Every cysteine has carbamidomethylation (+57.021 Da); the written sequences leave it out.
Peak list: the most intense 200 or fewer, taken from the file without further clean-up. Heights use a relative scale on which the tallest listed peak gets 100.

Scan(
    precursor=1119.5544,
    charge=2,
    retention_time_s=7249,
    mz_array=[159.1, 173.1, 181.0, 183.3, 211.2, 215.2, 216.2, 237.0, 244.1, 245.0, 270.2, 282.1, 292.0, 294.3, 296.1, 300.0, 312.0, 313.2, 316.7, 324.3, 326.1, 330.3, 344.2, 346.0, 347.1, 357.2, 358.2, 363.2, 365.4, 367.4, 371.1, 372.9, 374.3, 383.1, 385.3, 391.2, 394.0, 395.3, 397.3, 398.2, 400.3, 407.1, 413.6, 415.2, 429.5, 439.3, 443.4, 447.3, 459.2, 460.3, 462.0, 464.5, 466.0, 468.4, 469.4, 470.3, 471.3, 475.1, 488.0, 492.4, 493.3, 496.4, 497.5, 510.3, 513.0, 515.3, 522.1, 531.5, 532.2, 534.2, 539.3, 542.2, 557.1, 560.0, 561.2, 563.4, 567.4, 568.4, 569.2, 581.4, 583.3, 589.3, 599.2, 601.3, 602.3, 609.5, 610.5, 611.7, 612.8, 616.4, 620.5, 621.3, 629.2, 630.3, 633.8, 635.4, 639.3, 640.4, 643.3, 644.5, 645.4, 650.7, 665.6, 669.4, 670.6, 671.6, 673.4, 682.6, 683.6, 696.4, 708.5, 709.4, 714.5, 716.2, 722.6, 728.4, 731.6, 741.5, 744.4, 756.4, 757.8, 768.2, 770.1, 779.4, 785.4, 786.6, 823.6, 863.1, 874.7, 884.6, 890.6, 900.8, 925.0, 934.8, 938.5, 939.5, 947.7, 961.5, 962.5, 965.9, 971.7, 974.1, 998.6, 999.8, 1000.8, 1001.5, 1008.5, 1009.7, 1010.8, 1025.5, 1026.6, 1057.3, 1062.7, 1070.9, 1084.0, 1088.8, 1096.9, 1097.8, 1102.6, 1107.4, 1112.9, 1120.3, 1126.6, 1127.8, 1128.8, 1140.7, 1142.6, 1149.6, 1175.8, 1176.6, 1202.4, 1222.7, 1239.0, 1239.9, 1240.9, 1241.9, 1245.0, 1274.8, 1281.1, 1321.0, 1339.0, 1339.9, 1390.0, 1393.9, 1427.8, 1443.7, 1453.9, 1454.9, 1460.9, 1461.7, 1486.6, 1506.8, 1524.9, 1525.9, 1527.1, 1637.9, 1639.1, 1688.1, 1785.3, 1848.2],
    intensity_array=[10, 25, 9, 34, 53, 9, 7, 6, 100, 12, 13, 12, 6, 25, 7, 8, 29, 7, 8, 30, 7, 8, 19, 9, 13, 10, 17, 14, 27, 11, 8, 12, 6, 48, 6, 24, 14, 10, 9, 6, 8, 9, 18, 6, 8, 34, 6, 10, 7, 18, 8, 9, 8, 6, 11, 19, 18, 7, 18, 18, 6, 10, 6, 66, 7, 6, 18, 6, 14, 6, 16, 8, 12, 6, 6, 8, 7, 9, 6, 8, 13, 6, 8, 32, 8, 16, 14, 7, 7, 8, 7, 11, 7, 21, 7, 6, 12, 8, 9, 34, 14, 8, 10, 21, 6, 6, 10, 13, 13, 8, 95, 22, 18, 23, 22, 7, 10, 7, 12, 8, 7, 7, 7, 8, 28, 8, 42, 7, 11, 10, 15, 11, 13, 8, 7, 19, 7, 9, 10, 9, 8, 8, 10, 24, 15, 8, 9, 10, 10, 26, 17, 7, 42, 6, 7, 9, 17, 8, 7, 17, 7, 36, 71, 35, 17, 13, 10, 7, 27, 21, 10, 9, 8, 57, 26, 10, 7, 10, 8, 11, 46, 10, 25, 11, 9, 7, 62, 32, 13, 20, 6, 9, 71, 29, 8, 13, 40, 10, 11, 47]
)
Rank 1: DGAFPLLADVITSDDPM[Oxidation]VAFK
Estimated probability: 99%
PTMs: oxidation on M17
Formula: C101H156N22O33S
Calculated monoisotopic mass: 2237.0926 Da
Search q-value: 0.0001
Protein match: Malate dehydrogenase (mdh, Q9RXI8)
Neutral mass: 2237.094 Da
Residues whose order the peaks leave open: D1-G2, P5-L6, P16-M17, F20-K21
Ions assigned: 173.1 b2; 244.1 b3; 294.3 y2; 363.2 a4; 365.4 y3; 391.2 b4; 460.3 a5; 464.5 y4; 470.3 b5-18; 583.3 b6-18; 601.3 b6; 602.3 b6 isotope; 620.5 y11(2+); 696.4 b7-18; 708.5 y6; 709.4 y6 isotope; 714.5 b7; 785.4 b8; 786.6 b8 isotope; 823.6 y7; 900.8 b9; 938.5 y8; 971.7 a10; 999.8 b10; 1000.8 b10 isotope; 1025.5 y9; 1026.6 y9 isotope; 1112.9 b11; 1126.6 y10; 1127.8 y10 isotope; 1239.9 y11; 1240.9 y11 isotope; 1339.0 y12; 1339.9 y12 isotope; 1453.9 y13; 1454.9 y13 isotope; 1506.8 y14-18; 1524.9 y14; 1525.9 y14 isotope; 1637.9 y15; 1848.2 y17

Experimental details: Digested with trypsin. Ion dissociation was performed by HCD. Fragment tolerance: 0.5 m/z.